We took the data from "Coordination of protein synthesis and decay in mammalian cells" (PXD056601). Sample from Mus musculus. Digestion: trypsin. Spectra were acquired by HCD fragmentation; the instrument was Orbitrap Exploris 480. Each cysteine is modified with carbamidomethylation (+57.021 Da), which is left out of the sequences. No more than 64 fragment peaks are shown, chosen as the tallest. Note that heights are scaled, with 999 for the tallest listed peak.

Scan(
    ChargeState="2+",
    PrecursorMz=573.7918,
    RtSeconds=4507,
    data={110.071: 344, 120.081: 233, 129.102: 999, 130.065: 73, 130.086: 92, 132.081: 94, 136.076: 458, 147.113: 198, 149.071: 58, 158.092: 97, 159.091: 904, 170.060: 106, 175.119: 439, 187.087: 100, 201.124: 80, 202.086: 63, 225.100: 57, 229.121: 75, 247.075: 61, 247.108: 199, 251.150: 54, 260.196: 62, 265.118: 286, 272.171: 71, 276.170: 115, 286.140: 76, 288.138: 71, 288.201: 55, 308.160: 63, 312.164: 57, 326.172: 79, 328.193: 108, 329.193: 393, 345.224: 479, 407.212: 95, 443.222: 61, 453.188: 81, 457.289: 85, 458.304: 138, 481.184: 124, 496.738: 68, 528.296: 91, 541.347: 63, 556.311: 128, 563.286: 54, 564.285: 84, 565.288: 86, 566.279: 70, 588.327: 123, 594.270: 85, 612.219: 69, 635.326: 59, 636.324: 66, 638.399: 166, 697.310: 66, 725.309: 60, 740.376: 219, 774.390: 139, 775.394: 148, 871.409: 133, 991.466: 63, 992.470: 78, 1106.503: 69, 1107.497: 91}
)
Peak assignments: 147.113 is y1, 260.196 is y2, 528.296 is y4, 740.376 is y6, 871.409 is y7, 276.170 is b2, 407.212 is b3, 129.102 is y1-H2O, 130.086 is y1-NH3, 565.288 is p-NH3^2, 110.071 is H immonium, 120.081 is F immonium
Candidates:
1. FKMPDMHIK - 0.98
Mass error: -3.1 ppm
Bond coverage: 5 of 8
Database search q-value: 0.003
From protein: AHNAK nucleoprotein (Ahnak, E9Q616)
Residues: 4225-4233
Organism: Mus musculus
Observed mass: 1145.569 Da
Order not shown by the fragments: F1-K2, P4-D5, M6-H7
Likely also present: EYWMDSEGEMKPGR/3 at m/z 572.24, with 175.119 is y1, 329.193 is y3, 457.289 is y4, 588.327 is y5, 774.390 is y7